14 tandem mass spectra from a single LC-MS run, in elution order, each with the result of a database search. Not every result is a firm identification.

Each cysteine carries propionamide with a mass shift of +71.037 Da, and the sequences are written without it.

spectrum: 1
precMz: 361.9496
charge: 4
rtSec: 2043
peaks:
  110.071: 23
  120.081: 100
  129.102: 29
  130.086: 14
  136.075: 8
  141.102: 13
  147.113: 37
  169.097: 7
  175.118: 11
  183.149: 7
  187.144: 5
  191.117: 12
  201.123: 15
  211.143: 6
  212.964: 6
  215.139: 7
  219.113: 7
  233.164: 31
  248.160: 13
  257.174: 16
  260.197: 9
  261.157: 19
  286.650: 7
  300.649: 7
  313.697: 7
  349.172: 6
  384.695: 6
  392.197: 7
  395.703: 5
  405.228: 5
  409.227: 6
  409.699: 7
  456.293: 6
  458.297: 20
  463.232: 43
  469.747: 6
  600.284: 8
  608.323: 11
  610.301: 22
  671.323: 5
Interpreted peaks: immonium H 110.071 | immonium F 120.081 | y(1)-H2O+ 129.102 | y(1)-NH3+ 130.086 | internal-AP-CO 141.102 | y(1)+ 147.113 | internal-AP 169.097 | internal-PL-CO 183.149 | internal-LT-CO 187.144 | a(2)+ 191.117 | internal-PL 211.143 | internal-LT 215.139 | b(2)+ 219.113 | y(2)+ 248.160 | y(6)++ 313.697 | y(11)+++ 409.227 | b(7)++ 409.699 | y(4)+ 458.297 | internal-PHVE 463.232 | internal-PHVEH 600.284
Leading candidate: FAPHVEHPAPLTK with an M+1 precursor (prob. 80%)

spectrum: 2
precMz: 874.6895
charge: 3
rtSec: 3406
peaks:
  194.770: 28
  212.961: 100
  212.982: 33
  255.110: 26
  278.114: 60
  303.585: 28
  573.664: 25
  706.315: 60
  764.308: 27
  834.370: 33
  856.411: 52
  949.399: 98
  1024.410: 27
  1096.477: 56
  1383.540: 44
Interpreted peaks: b(2)+ 278.114 | y(6)+ 706.315 | b(6)+ 764.308 | y(7)+ 834.370 | y(8)+ 949.399 | y(9)+ 1096.477 | y(12)+ 1383.540
Leading candidate: YNLDEETASAGSGDDFDQSDNGWK with an M+1 precursor (prob. 90%)
Share of listed intensity explained: 54% | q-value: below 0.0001 | Taxon: Bos taurus

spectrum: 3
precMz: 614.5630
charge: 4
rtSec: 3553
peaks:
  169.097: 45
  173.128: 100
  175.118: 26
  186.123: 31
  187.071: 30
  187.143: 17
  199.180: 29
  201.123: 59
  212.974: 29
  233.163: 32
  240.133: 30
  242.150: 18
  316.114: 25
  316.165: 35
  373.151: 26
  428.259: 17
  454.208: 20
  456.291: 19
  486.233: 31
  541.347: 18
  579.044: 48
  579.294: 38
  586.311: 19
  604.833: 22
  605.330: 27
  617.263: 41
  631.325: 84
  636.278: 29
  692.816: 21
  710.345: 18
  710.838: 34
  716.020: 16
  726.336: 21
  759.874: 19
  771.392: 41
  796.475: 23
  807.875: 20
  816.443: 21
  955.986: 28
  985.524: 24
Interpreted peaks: y(1)+ 175.118 | b(3)+ 240.133 | y(5)++ 316.165 | y(21)++++ 579.044 | y(21)++++ iso1 579.294 | y(5)+ 631.325 | y(7)+ 816.443 | y(17)++ 955.986
Leading candidate: AAPAAYDASDTHLQ(deam)ILGKPVMER (prob. 45%)

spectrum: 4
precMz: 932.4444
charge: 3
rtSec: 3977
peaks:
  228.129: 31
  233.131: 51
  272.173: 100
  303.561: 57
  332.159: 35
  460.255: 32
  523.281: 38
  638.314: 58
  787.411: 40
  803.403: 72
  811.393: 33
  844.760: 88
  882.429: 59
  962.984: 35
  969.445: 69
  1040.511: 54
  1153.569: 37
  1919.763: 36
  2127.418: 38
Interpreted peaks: y(7)+ 811.393 | y(8)+ 882.429 | y(9)+ 969.445 | y(10)+ 1040.511 | y(11)+ 1153.569
Leading candidate: WSPTGPGTSNPNANLM(ox)LASASFDSTVR with an M+1 precursor (prob. 40%) or WSPTGP(ox)GTSNPNANLMLASASFDSTVR with an M+1 precursor (prob. 10%)

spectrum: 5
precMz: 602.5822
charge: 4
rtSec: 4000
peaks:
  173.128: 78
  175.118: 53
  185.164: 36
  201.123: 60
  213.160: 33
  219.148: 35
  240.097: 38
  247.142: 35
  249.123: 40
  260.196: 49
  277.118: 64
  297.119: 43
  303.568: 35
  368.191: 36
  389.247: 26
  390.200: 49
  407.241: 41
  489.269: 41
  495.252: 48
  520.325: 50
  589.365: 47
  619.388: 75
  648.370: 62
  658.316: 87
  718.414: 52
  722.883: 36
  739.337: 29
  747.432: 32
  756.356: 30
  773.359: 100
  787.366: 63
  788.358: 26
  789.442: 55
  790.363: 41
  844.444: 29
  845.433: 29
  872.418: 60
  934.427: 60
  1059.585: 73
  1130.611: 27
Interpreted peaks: y(2)+ 260.196 | b(4)+ 407.241 | b(5)+ 520.325 | b(6)+ 619.388 | y(5)+ 648.370 | b(14)++ 722.883 | y(6)+ 747.432 | y(7)-NH3+ 844.444 | y(9)+ 1059.585 | y(10)+ 1130.611
Leading candidate: LGHVLVVDEADKAPTNVTCILK with an M+1 precursor (prob. 90%)
Share of listed intensity explained: 25% | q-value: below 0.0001 | Taxon: Bos taurus

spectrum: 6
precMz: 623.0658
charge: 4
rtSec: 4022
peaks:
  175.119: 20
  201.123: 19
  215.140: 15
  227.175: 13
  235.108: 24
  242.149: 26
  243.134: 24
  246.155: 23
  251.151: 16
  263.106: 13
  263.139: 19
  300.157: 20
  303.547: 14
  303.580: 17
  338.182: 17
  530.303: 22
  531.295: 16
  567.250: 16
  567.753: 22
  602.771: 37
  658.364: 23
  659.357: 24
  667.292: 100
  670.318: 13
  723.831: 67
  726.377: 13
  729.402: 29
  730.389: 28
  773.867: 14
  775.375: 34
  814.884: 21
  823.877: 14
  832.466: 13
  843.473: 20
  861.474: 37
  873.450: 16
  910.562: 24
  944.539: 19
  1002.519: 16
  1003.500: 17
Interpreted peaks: y(1)+ 175.119 | internal-VT 201.123 | internal-TI 215.140 | internal-EL 243.134 | y(2)+ 246.155 | y(5)+ 531.295 | b(10)++ 567.250 | b(10)++ iso1 567.753 | b(11)++ 602.771 | y(6)+ 659.357 | b(12)++ 667.292 | b(13)++ 723.831 | y(7)+ 730.389 | b(15)-H2O++ 814.884 | b(15)++ 823.877 | y(8)+ 843.473
Leading candidate: SPRPHNEEDAAELVTIAQAVN(deam)AR (prob. 35%) or SPRPHNEEDAAELVTIAQ(deam)AVNAR (prob. 25%) or SPRPHNEEDAAELVTIAQAVNAR with an M+1 precursor (prob. 25%)
Taxon: Bos taurus

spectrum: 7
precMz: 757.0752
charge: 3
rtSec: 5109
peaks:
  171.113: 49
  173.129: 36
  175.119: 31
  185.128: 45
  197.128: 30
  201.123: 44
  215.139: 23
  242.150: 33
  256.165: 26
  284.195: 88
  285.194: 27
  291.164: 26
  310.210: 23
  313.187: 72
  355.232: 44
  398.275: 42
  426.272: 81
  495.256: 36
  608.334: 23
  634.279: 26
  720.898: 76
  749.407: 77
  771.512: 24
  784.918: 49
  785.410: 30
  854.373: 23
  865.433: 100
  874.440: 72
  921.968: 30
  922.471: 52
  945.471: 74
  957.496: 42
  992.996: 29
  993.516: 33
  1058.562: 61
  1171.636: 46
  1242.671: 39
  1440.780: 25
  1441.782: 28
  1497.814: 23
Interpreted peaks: y(1)+ 175.119
Leading candidate: QNRFEIVYNLLSLRFNSR (prob. 25%)

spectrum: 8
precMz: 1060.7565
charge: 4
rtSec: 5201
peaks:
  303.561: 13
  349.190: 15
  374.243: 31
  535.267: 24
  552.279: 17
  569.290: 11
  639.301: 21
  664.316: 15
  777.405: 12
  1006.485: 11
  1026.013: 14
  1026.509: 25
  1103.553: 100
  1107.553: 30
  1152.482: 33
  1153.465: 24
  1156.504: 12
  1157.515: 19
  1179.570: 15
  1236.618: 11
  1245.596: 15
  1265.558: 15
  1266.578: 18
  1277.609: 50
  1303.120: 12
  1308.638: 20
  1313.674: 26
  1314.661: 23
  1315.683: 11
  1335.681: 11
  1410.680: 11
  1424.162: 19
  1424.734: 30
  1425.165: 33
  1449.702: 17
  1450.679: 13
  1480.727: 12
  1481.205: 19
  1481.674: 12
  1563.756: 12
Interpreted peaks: y(3)+ 349.190 | b(3)+ 374.243 | y(4)+ 535.267 | y(9)++ 552.279 | internal-PTQLE 569.290 | y(10)++ 639.301 | y(5)+ 664.316 | y(6)+ 777.405 | y(8)+ 1006.485 | b(18)++ 1026.013 | b(18)++ iso1 1026.509 | y(9)+ 1103.553 | b(19)++ 1107.553 | b(21)-NH3++ 1236.618 | y(10)+ 1277.609 | b(11)+ 1313.674 | b(25)++ 1424.162 | b(26)++ 1480.727
Leading candidate: FLLLPFHSGWDPEHGGLFYFQDADGLCPTQLEWAMK with an M+3 precursor (prob. 70%) or FLLLPFHSGWDPEHGGLFYFQ(deam)DADGLCPTQLEWAMK with an M+2 precursor (prob. 20%)
Taxon: Bos taurus

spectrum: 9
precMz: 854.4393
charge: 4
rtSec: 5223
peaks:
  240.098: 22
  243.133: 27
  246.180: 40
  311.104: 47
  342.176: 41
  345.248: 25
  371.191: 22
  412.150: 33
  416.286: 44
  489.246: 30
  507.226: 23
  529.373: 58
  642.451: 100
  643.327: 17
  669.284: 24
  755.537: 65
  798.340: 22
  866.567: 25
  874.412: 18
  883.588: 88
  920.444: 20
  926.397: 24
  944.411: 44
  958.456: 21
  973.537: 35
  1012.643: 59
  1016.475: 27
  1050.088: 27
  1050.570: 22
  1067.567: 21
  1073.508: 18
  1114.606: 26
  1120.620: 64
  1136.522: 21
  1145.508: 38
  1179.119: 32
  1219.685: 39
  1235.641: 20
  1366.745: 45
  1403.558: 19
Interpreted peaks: internal-Q(deam)I 243.133 | y(2)+ 246.180 | b(2)+ 311.104 | y(3)+ 345.248 | internal-LEQ 371.191 | b(3)+ 412.150 | y(4)+ 416.286 | b(4)-H2O+ 507.226 | y(5)+ 529.373 | y(6)+ 642.451 | b(6)+ 669.284 | y(7)+ 755.537 | b(7)-H2O+ 798.340 | y(8)-NH3+ 866.567 | y(8)+ 883.588 | y(9)+ 1012.643 | b(17)++ 1016.475 | y(19)++ 1050.088 | y(20)++ 1114.606 | b(20)-H2O++ 1136.522 | b(20)++ 1145.508 | y(21)++ 1179.119
Leading candidate: YM(ox)TISGFQ(deam)IEETIDRETSGNLEQLLLAVVK (prob. 50%) or YM(ox)TISGFQIEETIDRETSGN(deam)LEQLLLAVVK (prob. 20%) or YM(ox)TISGFQIEETIDRETSGNLEQLLLAVVK with an M+1 precursor (prob. 15%)
Taxon: Bos taurus

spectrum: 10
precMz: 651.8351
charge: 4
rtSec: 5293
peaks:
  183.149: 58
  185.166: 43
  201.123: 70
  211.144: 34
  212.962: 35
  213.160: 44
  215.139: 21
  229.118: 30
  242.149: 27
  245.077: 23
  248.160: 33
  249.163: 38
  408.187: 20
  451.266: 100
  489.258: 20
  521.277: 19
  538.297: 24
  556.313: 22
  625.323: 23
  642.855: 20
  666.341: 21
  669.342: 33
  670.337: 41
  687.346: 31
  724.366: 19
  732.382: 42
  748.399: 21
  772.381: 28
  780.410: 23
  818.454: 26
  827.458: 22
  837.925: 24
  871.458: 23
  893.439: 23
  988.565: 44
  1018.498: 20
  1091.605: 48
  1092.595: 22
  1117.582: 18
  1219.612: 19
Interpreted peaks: b(5)-H2O+ 538.297 | b(5)+ 556.313 | y(5)+ 625.323 | y(11)++ 666.341 | b(6)-H2O+ 669.342 | b(6)+ 687.346 | y(6)+ 772.381 | y(13)++ 780.410 | y(14)++ 837.925 | y(7)+ 871.458 | y(15)-NH3++ 893.439 | y(8)+ 1018.498 | y(9)+ 1117.582 | b(21)-H2O++ 1219.612
Leading candidate: QNLSIMIQDLDITVM(ox)VFHHFGK with an M+2 precursor (prob. 90%)
Share of listed intensity explained: 27% | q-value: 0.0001 | Taxon: Bos taurus

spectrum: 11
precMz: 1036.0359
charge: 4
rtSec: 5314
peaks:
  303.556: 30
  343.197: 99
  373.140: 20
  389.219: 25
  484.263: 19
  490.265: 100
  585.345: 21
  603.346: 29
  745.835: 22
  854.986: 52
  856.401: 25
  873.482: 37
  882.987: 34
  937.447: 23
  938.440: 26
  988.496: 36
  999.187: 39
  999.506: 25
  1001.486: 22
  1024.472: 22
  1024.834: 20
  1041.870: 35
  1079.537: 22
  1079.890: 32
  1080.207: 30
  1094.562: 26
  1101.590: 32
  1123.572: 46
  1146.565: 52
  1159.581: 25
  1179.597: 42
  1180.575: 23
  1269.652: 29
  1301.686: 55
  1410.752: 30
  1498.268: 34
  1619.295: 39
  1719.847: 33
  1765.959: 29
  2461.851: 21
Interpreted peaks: b(3)+ 343.197 | b(4)+ 490.265 | b(5)-H2O+ 585.345 | b(5)+ 603.346 | y(7)+ 873.482 | y(16)++ 882.987 | y(8)+ 988.496 | b(9)-H2O+ 999.506 | y(30)+++ 1079.537 | y(9)+ 1101.590 | y(11)+ 1301.686
Leading candidate: TLQFIVAEDGACGLIYEHAAAEGPPIVSLLDHVIEFTK with an M+3 precursor (prob. 60%)

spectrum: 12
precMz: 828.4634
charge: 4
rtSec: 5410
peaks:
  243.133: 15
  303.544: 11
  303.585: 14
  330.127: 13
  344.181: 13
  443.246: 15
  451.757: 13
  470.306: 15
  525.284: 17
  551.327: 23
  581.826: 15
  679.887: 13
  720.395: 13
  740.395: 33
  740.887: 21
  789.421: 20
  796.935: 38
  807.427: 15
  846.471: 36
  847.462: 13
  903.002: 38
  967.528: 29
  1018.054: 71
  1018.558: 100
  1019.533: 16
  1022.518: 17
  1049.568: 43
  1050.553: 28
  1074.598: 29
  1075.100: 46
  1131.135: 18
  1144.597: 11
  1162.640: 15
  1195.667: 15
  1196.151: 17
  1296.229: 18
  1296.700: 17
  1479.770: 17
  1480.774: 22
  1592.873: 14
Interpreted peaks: internal-LE 243.133 | internal-LTE 344.181 | internal-LSLE 443.246 | y(4)+ 551.327 | b(7)+ 720.395 | y(12)++ 740.395 | b(8)-H2O+ 789.421 | y(13)++ 796.935 | b(8)+ 807.427 | y(14)++ 846.471 | y(15)++ 903.002 | y(16)++ 967.528 | y(17)++ 1018.054 | y(17)++ iso1 1018.558 | y(8)+ 1022.518 | b(10)+ 1049.568 | y(18)++ 1074.598 | y(18)++ iso1 1075.100 | y(19)++ 1131.135 | b(11)+ 1162.640 | y(20)++ 1195.667 | y(12)+ 1479.770 | y(12)+ iso1 1480.774 | y(13)+ 1592.873
Leading candidate: NPPINALSLELLTELVISLEKLENDKTFR with an M+1 precursor (prob. 85%)
Share of listed intensity explained: 73% | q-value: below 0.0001 | Taxon: Bos taurus

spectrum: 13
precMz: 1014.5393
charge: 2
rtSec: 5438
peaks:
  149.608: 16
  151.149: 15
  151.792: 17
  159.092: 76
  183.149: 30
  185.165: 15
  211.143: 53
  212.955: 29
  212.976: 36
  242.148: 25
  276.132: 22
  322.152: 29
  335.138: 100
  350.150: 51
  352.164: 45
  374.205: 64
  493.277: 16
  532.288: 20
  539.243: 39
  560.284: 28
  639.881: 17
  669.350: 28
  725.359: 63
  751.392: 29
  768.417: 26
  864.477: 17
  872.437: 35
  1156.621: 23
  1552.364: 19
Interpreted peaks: immonium W 159.092 | internal-PL-CO 183.149 | internal-PL 211.143 | b(2)+ 242.148 | internal-FQ 276.132 | internal-YW-CO 322.152 | internal-YW 350.150 | y(2)+ 352.164 | internal-PLY 374.205 | b(5)-NH3+ 539.243 | internal-PLYW 560.284 | b(6)+ 669.350 | y(5)+ 725.359 | b(7)-NH3+ 751.392 | b(7)+ 768.417 | b(8)-NH3+ 864.477 | y(6)+ 872.437 | b(10)+ 1156.621
Leading candidate: LQEANLVIFQFPLYWF (prob. 90%)
Share of listed intensity explained: 69% | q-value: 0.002 | Taxon: Bos taurus

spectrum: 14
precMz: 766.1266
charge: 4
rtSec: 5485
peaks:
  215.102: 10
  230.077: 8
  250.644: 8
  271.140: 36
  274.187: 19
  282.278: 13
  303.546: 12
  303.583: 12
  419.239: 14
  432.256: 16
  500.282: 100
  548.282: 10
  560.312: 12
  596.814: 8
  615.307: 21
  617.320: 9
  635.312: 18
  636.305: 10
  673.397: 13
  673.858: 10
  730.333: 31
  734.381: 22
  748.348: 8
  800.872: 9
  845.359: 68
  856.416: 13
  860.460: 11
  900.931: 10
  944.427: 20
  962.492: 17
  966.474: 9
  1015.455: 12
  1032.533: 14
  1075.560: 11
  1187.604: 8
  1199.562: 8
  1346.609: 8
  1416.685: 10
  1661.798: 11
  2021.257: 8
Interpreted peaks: internal-VD 215.102 | internal-DN 230.077 | y(4)++ 250.644 | b(3)+ 271.140 | y(2)+ 274.187 | y(4)+ 500.282 | y(5)+ 615.307 | y(6)+ 730.333 | y(7)+ 845.359 | y(8)+ 944.427
Leading candidate: AQALMDNIDTFIEHLFALAVDDDPEVR with an M+3 precursor (prob. 50%) or AQALMDN(deam)IDTFIEHLFALAVDDDPEVR with an M+2 precursor (prob. 35%)
Taxon: Bos taurus

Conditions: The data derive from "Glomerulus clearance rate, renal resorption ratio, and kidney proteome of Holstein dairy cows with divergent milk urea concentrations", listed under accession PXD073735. Source species: Bos taurus. Sample details: strain: German Holstein; material: kidney cortex and medulla; medium: total mixed ration, 15% crude protein. Protein cleavage by trypsin. For these measurements the instrument was Q Exactive HF.